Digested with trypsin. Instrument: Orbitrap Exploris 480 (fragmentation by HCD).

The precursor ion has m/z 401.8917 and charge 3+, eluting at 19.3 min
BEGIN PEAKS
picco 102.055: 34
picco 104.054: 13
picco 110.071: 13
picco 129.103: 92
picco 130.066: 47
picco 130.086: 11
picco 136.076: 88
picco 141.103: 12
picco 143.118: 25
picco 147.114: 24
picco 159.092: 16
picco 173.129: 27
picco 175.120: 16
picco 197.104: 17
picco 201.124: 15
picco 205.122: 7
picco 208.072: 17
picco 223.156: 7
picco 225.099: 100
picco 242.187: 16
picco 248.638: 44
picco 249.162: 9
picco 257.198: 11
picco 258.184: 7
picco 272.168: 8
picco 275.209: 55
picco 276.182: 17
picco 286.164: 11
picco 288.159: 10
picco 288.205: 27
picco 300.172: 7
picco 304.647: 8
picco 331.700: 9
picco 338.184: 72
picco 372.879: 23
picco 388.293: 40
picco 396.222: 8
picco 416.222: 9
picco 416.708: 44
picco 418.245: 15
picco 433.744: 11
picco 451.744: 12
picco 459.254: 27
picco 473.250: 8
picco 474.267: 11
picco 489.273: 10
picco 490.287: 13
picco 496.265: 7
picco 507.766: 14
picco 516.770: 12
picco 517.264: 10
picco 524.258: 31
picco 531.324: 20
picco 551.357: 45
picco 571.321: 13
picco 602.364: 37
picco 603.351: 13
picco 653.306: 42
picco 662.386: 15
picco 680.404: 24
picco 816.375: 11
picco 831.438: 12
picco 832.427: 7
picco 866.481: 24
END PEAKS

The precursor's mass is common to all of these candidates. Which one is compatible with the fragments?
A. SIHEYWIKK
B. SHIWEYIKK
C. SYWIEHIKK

Choice B, SHIWEYIKK.

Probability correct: 99%
Assignments: imm(E) = 102.055; imm(H) = 110.071; y1-H2O = 129.103; y1-NH3 = 130.086; imm(Y) = 136.076; y1 = 147.114; imm(W) = 159.092; a2 = 197.104; b2 = 225.099; internal-IK = 242.187; y2-H2O = 257.198; y2-NH3 = 258.184; y2 = 275.209; y4^2+ = 276.182; internal-IW = 300.172; y5-H2O^2+ = 331.700; b3 = 338.184; y8^3+ = 372.879; y3 = 388.293; y6^2+ = 433.744; y7^2+ = 490.287; y4 = 551.357; b5 = 653.306; y5-H2O = 662.386; y5 = 680.404; b6 = 816.375; y6 = 866.481